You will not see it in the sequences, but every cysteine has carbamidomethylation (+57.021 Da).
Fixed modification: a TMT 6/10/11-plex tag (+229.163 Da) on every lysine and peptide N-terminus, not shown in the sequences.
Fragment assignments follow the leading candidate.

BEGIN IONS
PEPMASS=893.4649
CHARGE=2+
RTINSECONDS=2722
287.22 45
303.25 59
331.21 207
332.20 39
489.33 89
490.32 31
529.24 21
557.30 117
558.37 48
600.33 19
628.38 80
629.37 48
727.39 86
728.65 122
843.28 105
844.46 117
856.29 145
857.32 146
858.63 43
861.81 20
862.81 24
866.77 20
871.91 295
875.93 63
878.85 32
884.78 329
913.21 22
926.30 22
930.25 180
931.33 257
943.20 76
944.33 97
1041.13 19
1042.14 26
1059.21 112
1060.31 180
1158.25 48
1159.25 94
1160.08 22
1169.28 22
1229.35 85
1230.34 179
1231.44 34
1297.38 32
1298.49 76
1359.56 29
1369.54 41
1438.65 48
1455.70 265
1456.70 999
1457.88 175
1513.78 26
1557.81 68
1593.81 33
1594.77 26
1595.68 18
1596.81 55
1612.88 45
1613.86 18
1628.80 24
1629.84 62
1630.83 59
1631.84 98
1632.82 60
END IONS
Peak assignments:
489.33 → y_5
843.28 → y_8
728.65 → y_14^2
557.30 → b_3
628.38 → b_4
727.39 → b_5
856.29 → b_6
1593.81 → b_14-18
303.25 → a_1
529.24 → a_3
331.21 → y_3 or b_1
1455.70 → y_14 or b_12
884.78 → p-18^2
490.32 → y_5 13C
558.37 → b_3 13C
Possible peptides:
- TPEAVESPQEASGVR (99%)
Calculated mass: 1784.9107 Da | Share of listed intensity explained: 29% | Protein match: Developmental pluripotency-associated protein 4 (DPPA4, Q7L190) | Precursor neutral mass: 1784.915 Da | Order taken from the database: P2-E3, P8-E10, A11-R15

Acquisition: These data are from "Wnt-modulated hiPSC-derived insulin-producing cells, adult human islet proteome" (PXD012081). Sample source (organism): Homo sapiens. Recorded for this sample: run type: fraction series; material: hiPSC-derived pancreatic endocrine cells and adult pancreatic islets (mixed in TMT pool); extract: basic pH reversed-phase peptide fraction. The protease used was trypsin. The instrument in this experiment was Orbitrap Fusion; ions were fragmented by CID. MS2 resolution: low (0.5 m/z tolerance).